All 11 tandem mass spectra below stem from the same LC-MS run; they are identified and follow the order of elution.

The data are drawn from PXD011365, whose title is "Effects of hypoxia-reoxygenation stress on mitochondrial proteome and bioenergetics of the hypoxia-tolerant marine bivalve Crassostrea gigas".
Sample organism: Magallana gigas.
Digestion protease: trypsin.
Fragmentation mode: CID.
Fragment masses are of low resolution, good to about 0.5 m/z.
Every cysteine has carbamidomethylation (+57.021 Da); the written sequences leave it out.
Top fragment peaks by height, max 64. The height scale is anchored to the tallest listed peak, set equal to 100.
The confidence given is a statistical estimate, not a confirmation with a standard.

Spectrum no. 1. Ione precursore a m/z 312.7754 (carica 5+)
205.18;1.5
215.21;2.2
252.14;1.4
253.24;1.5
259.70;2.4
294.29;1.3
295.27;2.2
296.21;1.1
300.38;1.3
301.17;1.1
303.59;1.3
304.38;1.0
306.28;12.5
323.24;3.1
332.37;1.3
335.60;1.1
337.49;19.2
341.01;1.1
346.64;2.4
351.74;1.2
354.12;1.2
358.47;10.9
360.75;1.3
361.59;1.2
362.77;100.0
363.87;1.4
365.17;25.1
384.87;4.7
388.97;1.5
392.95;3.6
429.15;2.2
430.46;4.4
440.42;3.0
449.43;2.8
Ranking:
#1 ITGHMVHNLKPGQK (confidence 90%)
Peak assignments:
- 429.15: y4
- 392.95: y7^2+
- 215.21: b2

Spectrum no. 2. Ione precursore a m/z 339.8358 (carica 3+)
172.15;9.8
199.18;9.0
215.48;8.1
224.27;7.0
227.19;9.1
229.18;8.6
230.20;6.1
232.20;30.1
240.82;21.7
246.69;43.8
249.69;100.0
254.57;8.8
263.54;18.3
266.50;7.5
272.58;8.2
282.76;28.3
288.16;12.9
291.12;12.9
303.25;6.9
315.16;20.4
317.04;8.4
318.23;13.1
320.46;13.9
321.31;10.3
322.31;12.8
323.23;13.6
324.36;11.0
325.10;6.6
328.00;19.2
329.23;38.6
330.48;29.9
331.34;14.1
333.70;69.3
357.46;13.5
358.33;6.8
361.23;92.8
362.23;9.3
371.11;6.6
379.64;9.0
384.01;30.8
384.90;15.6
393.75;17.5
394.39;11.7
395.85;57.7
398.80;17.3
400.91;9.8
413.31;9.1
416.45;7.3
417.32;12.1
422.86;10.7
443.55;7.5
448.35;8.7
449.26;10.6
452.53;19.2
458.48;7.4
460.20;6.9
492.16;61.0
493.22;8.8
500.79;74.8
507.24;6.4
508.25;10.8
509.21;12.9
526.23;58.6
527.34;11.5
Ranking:
#1 QHFIMEGR (confidence 98%)
Peak assignments:
- 232.20: y2
- 361.23: y3
- 492.16: y4
- 246.69: y4^2+
- 303.25: y5^2+
- 526.23: b4
- 329.23: b5^2+
- 393.75: b6^2+
- 413.31: b3 or b7-H2O^2+
- 362.23: y3 iso1
- 493.22: y4 iso1
- 527.34: b4 iso1

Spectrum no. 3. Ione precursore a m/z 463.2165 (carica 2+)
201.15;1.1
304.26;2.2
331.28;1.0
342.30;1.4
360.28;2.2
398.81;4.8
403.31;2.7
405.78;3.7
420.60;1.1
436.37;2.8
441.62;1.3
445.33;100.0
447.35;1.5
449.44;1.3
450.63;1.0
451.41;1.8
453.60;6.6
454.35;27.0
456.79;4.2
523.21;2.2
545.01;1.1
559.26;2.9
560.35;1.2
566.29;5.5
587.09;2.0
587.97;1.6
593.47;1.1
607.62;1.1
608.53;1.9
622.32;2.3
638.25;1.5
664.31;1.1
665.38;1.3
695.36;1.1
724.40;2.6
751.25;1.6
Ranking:
#1 [Acetyl]-STEYVER (confidence 99%)
Peak assignments:
- 304.26: y2
- 403.31: y3
- 566.29: y4
- 398.81: y6^2+
- 360.28: b3
- 523.21: b4
- 622.32: b5
- 454.35: precursor-H2O^2+

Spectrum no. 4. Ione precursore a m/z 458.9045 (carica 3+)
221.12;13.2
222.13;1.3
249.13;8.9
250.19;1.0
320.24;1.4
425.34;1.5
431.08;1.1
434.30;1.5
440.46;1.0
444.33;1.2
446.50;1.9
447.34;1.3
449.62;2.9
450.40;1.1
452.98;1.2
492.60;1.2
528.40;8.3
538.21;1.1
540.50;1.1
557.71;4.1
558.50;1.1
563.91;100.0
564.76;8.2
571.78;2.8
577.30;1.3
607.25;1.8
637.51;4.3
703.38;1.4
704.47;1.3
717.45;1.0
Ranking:
#1 TFAAEIAHNVSSK (confidence 99%)
Peak assignments:
- 563.91: y11^2+
- 637.51: y12^2+
- 249.13: b2
- 571.78: b11^2+
- 221.12: a2

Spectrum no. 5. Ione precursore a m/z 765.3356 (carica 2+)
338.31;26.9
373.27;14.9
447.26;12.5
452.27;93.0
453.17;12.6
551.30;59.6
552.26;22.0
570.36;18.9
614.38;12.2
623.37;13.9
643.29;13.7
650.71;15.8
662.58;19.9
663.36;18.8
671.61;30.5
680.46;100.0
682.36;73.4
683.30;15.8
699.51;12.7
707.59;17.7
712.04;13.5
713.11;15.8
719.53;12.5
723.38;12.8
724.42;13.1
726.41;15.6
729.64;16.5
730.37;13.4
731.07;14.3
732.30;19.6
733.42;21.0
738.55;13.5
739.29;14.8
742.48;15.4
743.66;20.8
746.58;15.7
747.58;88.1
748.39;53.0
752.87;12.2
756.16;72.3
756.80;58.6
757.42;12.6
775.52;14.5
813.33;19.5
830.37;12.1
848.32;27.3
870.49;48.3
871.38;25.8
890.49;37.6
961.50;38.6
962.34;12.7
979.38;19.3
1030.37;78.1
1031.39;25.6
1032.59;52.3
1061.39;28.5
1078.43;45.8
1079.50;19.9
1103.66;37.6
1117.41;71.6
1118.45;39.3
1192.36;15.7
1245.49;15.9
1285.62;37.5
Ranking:
#1 GINQSCGMMVNYR (confidence 99%)
Peak assignments:
- 338.31: y2
- 452.27: y3
- 551.30: y4
- 682.36: y5
- 813.33: y6
- 870.49: y7
- 1030.37: y8
- 1117.41: y9
- 1245.49: y10
- 623.37: y10^2+
- 680.46: y11^2+
- 848.32: b8
- 979.38: b9
- 1078.43: b10
- 1192.36: b11
- 643.29: b6-NH3
- 830.37: b8-H2O
- 1061.39: b10-NH3
- 756.16: precursor-H2O^2+
- 453.17: y3 iso1
- 552.26: y4 iso1
- 683.30: y5 iso1
- 871.38: y7 iso1
- 1031.39: y8 iso1
- 1079.50: b10 iso1
- 1118.45: y9 iso1

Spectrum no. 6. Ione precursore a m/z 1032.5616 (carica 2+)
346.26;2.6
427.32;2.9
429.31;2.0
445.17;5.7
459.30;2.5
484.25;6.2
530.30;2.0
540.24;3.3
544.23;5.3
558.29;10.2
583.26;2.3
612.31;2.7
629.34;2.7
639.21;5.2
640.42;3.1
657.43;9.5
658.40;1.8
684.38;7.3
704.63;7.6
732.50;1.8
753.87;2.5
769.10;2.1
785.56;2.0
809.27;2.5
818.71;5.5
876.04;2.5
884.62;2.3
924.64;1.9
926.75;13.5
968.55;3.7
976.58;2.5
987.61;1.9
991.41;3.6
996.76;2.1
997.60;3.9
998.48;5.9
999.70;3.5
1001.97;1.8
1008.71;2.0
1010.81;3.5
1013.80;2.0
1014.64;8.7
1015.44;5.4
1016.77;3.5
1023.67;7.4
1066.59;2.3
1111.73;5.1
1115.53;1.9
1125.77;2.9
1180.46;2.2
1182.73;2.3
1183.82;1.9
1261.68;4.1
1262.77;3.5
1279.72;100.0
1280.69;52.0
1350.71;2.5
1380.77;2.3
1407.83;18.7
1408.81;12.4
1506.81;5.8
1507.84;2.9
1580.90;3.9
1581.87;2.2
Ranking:
#1 IVTDEVKPALNTVTVSSYK (confidence 99%)
Peak assignments:
- 484.25: y4
- 583.26: y5
- 684.38: y6
- 884.62: y8
- 998.48: y9
- 1111.73: y10
- 1182.73: y11
- 1279.72: y12
- 1407.83: y13
- 1506.81: y14
- 876.04: y16^2+
- 926.75: y17^2+
- 429.31: b4
- 558.29: b5
- 657.43: b6
- 785.56: b7
- 1066.59: b10
- 1380.77: b13
- 1580.90: b15
- 1261.68: y12-H2O
- 540.24: b5-H2O
- 530.30: a5
- 629.34: a6
- 1023.67: precursor-H2O^2+
- 658.40: b6 iso1
- 1183.82: y11 iso1
- 1280.69: y12 iso1
- 1408.81: y13 iso1
- 1507.84: y14 iso1
- 1581.87: b15 iso1

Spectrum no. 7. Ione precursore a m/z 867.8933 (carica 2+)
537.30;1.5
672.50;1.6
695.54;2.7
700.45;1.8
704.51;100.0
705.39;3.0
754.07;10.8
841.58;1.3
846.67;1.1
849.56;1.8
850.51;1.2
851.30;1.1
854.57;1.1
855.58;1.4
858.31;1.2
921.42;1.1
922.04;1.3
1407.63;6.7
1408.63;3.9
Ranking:
#1 DLVPDM[Oxidation]SNFYAQYR (confidence 90%)
Peak assignments:
- 537.30: y4
- 700.45: y5
- 1407.63: y11
- 704.51: y11^2+
- 754.07: y12^2+
- 695.54: y11-H2O^2+
- 1408.63: y11 iso1

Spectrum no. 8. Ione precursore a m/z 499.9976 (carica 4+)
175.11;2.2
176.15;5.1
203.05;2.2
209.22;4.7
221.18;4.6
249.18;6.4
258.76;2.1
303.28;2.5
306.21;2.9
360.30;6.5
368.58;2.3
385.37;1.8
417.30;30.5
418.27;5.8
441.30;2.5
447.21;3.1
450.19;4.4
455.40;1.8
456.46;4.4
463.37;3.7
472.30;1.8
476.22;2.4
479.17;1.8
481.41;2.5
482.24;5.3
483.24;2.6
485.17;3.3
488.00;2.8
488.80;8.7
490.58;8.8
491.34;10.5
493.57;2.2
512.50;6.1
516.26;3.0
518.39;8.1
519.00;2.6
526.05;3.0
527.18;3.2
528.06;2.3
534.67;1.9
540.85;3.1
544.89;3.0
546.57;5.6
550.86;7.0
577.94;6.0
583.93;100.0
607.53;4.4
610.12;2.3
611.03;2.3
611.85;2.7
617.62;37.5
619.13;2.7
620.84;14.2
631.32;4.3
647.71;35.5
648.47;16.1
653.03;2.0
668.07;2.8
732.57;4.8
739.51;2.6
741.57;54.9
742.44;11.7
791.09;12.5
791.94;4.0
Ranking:
#1 FTVDKVNFHMFDVGGQR (confidence 99%)
Peak assignments:
- 175.11: y1
- 303.28: y2
- 360.30: y3
- 417.30: y4
- 516.26: y5
- 631.32: y6
- 583.93: y15^3+
- 617.62: y16^3+
- 249.18: b2
- 463.37: b4
- 741.57: b12^2+
- 791.09: b13^2+
- 488.80: b12-H2O^3+
- 221.18: a2
- 418.27: y4 iso1

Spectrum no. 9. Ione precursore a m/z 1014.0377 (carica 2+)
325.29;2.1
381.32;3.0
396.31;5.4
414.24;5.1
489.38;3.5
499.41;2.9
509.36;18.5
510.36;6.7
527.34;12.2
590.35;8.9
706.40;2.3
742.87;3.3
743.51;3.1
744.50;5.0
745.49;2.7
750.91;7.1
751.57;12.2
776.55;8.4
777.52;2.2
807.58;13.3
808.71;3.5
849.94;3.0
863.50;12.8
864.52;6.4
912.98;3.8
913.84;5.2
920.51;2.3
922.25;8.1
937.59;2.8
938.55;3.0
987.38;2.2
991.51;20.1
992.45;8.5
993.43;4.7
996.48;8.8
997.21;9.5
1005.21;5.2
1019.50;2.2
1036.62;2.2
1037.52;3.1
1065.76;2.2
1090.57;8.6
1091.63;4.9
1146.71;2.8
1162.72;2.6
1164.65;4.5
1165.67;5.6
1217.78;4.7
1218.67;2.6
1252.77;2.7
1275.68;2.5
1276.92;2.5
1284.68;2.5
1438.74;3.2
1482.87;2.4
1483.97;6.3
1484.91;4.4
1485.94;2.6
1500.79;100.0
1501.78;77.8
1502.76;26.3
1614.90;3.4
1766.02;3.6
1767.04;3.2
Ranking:
#1 AIQTLPQNAVQSWTNLSR (confidence 99%)
Peak assignments:
- 489.38: y4
- 590.35: y5
- 776.55: y6
- 863.50: y7
- 991.51: y8
- 1090.57: y9
- 1275.68: y11
- 1500.79: y13
- 750.91: y13^2+
- 807.58: y14^2+
- 922.25: y16^2+
- 414.24: b4
- 527.34: b5
- 937.59: b9
- 1036.62: b10
- 1164.65: b11
- 1766.02: b16
- 1482.87: y13-H2O
- 396.31: b4-H2O
- 509.36: b5-H2O
- 920.51: b9-NH3
- 1019.50: b10-NH3
- 1146.71: b11-H2O
- 499.41: a5
- 1005.21: precursor-H2O^2+
- 777.52: y6 iso1
- 864.52: y7 iso1
- 992.45: y8 iso1
- 1091.63: y9 iso1
- 1501.78: y13 iso1
- 1767.04: b16 iso1

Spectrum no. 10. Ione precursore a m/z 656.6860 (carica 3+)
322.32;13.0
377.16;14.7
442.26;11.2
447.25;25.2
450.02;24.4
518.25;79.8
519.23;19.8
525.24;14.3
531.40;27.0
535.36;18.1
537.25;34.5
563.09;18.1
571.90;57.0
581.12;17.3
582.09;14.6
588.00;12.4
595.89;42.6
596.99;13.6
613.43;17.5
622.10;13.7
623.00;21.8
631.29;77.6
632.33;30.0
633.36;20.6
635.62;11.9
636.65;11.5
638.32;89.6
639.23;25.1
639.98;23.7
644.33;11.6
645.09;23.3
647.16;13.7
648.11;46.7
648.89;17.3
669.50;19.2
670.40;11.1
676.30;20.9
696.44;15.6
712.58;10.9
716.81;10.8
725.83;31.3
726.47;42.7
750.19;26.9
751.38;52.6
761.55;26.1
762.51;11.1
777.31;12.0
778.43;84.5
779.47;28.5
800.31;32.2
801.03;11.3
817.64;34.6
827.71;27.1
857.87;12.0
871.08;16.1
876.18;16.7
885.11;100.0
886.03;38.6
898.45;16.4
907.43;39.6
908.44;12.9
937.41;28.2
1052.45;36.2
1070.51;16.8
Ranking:
#1 AKDLNKEVYEFLATAGAK (confidence 99%)
Peak assignments:
- 447.25: y5
- 518.25: y6
- 631.29: y7
- 778.43: y8
- 907.43: y9
- 1070.51: y10
- 827.71: y15^2+
- 885.11: y16^2+
- 898.45: b8
- 450.02: b8^2+
- 531.40: b9^2+
- 595.89: b10^2+
- 669.50: b11^2+
- 725.83: b12^2+
- 761.55: b13^2+
- 525.24: b5-NH3
- 716.81: b12-H2O^2+
- 876.18: b16^2+ or y16-H2O^2+
- 519.23: y6 iso1
- 632.33: y7 iso1
- 779.47: y8 iso1
- 908.44: y9 iso1

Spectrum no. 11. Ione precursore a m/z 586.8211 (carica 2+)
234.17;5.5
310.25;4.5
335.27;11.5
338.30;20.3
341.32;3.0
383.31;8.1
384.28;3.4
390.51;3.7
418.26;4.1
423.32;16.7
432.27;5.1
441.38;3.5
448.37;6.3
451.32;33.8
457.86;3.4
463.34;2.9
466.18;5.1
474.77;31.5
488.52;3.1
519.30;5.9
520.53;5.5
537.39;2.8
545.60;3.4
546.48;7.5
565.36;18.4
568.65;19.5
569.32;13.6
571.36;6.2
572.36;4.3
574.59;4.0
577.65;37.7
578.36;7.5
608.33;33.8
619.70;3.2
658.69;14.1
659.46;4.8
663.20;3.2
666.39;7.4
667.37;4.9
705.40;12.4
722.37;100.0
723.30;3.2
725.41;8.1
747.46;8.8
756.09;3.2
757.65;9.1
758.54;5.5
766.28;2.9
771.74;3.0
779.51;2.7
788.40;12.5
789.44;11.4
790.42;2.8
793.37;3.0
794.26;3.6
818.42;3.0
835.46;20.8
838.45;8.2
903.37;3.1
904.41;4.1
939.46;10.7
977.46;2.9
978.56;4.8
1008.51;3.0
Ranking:
#1 [Gln->pyro-Glu]-QLLLNCLTSK (confidence 99%)
Peak assignments:
- 234.17: y2
- 335.27: y3
- 448.37: y4
- 608.33: y5
- 722.37: y6
- 835.46: y7
- 418.26: y7^2+
- 474.77: y8^2+
- 338.30: b3
- 451.32: b4
- 565.36: b5
- 725.41: b6
- 838.45: b7
- 939.46: b8
- 705.40: y6-NH3
- 818.42: y7-NH3
- 1008.51: b9-H2O
- 310.25: a3
- 423.32: a4
- 537.39: a5
- 577.65: precursor-H2O^2+
- 723.30: y6 iso1